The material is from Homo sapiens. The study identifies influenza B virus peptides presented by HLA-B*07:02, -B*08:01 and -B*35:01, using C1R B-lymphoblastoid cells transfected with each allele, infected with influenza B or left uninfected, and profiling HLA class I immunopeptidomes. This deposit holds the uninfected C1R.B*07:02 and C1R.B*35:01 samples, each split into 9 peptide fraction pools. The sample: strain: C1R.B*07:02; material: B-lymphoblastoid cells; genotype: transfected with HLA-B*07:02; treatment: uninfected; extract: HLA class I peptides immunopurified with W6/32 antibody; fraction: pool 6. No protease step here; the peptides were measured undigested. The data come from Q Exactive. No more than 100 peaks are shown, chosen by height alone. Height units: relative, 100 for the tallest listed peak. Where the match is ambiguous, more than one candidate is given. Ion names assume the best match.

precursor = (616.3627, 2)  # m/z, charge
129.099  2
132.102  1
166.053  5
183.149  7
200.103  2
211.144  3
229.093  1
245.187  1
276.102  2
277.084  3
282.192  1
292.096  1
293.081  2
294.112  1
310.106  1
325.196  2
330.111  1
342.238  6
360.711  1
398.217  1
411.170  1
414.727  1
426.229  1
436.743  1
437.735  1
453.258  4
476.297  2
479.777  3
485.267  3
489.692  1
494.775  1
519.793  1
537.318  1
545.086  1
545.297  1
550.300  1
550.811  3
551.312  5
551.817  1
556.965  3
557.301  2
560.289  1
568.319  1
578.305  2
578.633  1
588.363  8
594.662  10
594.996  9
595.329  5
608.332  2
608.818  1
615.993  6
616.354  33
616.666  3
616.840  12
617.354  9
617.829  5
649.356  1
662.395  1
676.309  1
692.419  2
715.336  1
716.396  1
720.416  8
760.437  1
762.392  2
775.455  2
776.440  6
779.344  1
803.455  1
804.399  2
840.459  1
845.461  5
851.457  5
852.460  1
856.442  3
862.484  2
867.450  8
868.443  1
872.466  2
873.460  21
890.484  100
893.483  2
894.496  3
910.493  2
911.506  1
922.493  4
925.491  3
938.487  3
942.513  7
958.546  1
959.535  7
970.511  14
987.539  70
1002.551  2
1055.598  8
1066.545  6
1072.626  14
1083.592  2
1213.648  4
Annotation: [(132.102, "y1 +L"), (245.187, "y2 +I"), (342.238, "y3 +P"), (893.483, "y8"), (476.297, "b4"), (662.395, "b6 +SV"), (776.440, "b7 +N"), (890.484, "b8 +N"), (987.539, "b9 +P"), (550.811, "b10 2+ +I"), (872.466, "b8-H2O"), (873.460, "b8-NH3"), (436.743, "b8-H2O 2+"), (970.511, "b9-NH3"), (485.267, "b9-H2O 2+"), (1083.592, "b10-NH3"), (862.484, "a8"), (959.535, "a9"), (183.149, "internal-PL-CO"), (211.144, "internal-PL"), (229.093, "internal-NN")]
Candidate: KPLHSVNNPIL (prob. 99%)
Mods: none
Formula: C56H94N16O15
Matched intensity: 49%
Backbone bonds with an ion: 7 of 10
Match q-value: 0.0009
Measured neutral mass: 1230.711 Da